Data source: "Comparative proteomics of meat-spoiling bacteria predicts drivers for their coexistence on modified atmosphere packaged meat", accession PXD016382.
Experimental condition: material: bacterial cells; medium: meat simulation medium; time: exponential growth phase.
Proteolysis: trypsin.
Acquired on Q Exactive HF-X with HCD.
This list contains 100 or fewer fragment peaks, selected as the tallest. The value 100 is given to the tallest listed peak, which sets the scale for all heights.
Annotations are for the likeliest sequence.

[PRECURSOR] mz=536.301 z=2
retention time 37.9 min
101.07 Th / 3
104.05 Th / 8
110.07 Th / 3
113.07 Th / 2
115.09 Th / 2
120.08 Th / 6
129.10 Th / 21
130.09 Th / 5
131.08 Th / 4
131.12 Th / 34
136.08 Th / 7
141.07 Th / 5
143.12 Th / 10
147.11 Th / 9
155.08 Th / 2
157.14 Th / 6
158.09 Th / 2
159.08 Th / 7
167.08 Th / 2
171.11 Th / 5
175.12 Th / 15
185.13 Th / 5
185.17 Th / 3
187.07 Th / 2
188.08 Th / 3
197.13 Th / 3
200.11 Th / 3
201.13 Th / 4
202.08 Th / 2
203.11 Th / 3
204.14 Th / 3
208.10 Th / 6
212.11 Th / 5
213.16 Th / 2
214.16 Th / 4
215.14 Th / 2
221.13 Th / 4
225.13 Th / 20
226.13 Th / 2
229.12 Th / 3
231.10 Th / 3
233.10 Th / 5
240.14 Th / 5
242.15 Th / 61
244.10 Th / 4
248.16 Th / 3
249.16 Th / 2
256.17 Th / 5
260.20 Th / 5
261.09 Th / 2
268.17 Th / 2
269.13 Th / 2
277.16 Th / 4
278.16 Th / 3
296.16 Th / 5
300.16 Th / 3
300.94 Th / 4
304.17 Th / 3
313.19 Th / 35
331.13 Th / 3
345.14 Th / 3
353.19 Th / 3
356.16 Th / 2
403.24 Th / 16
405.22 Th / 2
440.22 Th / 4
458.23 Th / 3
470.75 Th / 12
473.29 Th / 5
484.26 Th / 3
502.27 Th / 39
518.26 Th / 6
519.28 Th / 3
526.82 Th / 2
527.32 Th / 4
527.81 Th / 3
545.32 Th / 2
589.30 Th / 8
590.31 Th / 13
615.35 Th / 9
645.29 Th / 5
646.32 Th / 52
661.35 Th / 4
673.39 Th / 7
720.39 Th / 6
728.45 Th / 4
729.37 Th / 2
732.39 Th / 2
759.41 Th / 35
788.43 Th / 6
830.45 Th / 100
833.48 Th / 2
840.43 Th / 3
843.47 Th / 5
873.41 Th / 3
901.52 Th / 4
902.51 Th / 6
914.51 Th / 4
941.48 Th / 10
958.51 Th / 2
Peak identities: 175.12: y1, 304.17: y2, 403.24: y3, 518.26: y4, 589.30: y5, 646.32: y6, 759.41: y7, 830.45: y8, 958.51: y9, 242.15: b2, 313.19: b3, 158.09: y1-NH3, 941.48: y9-NH3, 470.75: y9-H2O(2+), 225.13: b2-NH3, 296.16: b3-NH3, 214.16: a2, 143.12: LG-CO internal, 157.14: AL-CO internal, 171.11: LG internal, 185.13: AL internal, 187.07: AD internal, 200.11: QA internal, 201.13: VE-CO internal, 229.12: VE internal, 244.10: GAD internal, 101.07: Q immonium
Match: LQALGADVER (confident, 99%)
Elemental formula: C45H78N14O16
Intensity explained: 54%
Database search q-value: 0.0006
Apparently also in the isolation window: GTADLLPGNSK/2 at m/z 536.79, with 147.11: y1, 159.08: b2, 345.14: b4, 405.22: y4, 458.23: b5, 502.27: y5, 615.35: y6, 843.47: y8, 914.51: y9